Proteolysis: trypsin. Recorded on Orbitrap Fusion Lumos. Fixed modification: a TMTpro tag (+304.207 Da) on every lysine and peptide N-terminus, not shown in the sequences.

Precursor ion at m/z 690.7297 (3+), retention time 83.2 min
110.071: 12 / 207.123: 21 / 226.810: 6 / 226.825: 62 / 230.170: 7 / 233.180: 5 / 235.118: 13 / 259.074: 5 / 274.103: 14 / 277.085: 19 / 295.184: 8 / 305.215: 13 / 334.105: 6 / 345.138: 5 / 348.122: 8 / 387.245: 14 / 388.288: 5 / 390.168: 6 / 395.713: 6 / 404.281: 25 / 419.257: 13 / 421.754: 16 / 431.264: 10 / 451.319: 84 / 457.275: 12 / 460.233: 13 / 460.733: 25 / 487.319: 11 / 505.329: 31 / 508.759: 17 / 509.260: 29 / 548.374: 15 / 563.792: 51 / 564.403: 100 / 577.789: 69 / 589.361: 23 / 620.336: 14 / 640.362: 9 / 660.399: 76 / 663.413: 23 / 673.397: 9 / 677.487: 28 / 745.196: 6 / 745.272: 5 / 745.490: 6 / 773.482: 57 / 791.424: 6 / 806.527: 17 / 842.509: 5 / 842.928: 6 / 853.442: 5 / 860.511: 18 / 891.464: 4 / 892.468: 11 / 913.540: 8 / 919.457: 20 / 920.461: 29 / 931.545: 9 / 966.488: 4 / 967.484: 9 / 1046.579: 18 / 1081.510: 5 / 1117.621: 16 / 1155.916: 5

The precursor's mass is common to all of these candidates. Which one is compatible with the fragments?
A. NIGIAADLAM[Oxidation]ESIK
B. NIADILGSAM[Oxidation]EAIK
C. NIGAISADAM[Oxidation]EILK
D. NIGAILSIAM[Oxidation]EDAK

C, which is NIGAISADAM[Oxidation]EILK.

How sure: very high, 99%
Peak assignments: {"564.403": "y2", "451.319": "y1", "660.399": "b4", "773.482": "b5", "677.487": "y3", "589.361": "b3", "1046.579": "b8", "860.511": "b6", "806.527": "y4", "1117.621": "b9", "274.103": "SAD internal", "419.257": "b1", "305.215": "tag ion", "931.545": "b7", "348.122": "AM[Oxidation]E internal", "913.540": "b7-18", "334.105": "DAM[Oxidation] internal", "745.490": "a5", "390.168": "M[Oxidation]EI internal", "842.509": "b6-18", "345.138": "SADA internal"}